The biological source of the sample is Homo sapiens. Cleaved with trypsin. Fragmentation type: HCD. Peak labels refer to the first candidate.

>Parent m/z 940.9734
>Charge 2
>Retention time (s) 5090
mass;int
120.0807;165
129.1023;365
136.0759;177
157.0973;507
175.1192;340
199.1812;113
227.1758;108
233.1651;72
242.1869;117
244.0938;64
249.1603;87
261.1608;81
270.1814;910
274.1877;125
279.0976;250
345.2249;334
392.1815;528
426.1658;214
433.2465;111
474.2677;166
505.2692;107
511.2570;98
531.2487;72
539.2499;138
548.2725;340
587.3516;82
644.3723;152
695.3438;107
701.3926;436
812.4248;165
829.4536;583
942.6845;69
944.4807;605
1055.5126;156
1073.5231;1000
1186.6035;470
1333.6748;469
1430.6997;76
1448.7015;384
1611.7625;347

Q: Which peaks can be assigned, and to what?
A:
175.1192	y1
274.1877	y2
345.2249	y3
474.2677	y4
587.3516	y5
644.3723	y6
701.3926	y7
829.4536	y8
944.4807	y9
1073.5231	y10
1186.6035	y11
1333.6748	y12
1448.7015	y13
1611.7625	y14
157.0973	b1
270.1814	b2
433.2465	b3
548.2725	b4
695.3438	b5
812.4248	y8-NH3
1055.5126	y10-H2O
1430.6997	y13-H2O
129.1023	a1
242.1869	a2
233.1651	FI-CO internal
244.0938	DQ internal
261.1608	FI internal
279.0976	YD internal
392.1815	IYD internal
426.1658	YDF internal
539.2499	IYDF internal
120.0807	Imm-F
136.0759	Imm-Y

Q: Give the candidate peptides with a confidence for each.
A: (carb)-LIYDFIEDQGGLEAVR
Posterior probability: 0.99

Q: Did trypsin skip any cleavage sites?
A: None present.

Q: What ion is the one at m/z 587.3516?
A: m/z 587.3516 corresponds to y5, i.e. the last 5 residues (LEAVR), charge 1+.

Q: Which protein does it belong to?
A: Actin nucleation-promoting factor WAS (WAS, P42768), residues 289 to 304.